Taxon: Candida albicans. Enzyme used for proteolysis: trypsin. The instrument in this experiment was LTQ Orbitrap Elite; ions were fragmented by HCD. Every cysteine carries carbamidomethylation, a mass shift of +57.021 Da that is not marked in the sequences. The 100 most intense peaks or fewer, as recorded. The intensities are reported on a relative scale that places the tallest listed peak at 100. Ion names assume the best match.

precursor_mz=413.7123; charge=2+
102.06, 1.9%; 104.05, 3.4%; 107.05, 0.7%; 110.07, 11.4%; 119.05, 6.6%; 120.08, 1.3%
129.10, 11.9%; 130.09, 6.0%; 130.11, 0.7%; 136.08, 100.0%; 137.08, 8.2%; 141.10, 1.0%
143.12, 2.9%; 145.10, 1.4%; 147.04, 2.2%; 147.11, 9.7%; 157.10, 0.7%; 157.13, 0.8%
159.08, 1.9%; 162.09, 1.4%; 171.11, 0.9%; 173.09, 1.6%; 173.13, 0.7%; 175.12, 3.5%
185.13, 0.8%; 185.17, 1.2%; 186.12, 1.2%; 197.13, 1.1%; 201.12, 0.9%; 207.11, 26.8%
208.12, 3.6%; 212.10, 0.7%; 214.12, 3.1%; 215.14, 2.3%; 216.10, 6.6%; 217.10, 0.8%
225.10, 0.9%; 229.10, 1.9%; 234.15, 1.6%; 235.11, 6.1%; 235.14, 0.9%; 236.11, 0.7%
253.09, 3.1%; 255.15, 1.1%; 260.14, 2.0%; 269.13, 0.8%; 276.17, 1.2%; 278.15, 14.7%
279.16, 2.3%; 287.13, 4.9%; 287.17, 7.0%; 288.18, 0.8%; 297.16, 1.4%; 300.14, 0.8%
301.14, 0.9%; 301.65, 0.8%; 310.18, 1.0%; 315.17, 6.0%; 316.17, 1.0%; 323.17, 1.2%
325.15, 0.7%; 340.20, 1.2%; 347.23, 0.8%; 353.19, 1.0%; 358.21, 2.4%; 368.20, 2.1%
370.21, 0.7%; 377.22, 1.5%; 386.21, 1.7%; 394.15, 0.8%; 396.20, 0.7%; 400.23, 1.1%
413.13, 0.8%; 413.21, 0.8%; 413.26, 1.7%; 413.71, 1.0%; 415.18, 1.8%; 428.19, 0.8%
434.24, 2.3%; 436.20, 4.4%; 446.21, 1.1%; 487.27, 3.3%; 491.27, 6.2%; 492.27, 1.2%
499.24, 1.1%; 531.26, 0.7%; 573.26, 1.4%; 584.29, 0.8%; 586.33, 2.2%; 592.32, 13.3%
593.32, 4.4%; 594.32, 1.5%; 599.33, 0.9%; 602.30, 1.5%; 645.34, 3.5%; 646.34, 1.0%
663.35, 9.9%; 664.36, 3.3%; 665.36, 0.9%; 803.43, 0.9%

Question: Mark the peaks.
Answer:
immonium M: 104.05
y1-H2O: 129.10
y1-NH3: 130.09
y1-H2O isotope: 130.11
immonium Y: 136.08
immonium Y isotope: 137.08
AT-CO internal: 145.10
y1: 147.11
GV internal: 157.10
TG internal: 159.08
AT internal: 173.09
a2: 207.11
a2 isotope: 208.12
GGV internal: 214.12
TGG internal: 216.10
TGG internal isotope: 217.10
b2: 235.11
b2 isotope: 236.11
y2-H2O: 260.14
y2: 278.15
y2 isotope: 279.16
ATGG internal: 287.13
TGGV internal: 315.17
TGGV internal isotope: 316.17
y7-H2O^2: 323.17
y3: 377.22
prec^2: 413.71
y4: 434.24
y5: 491.27
y5 isotope: 492.27
b6-H2O: 531.26
y6: 592.32
y6 isotope: 593.32
y6 2nd isotope: 594.32
y7-H2O: 645.34
y7-H2O isotope: 646.34
y7: 663.35
y7 isotope: 664.36
y7 2nd isotope: 665.36

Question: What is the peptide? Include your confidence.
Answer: YATGGVMK
Probability: 0.99

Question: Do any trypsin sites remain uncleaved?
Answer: There are none.

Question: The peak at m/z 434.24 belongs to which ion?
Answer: Peak m/z 434.24 -> y4: the last 4 residues (GVMK), charge 1+.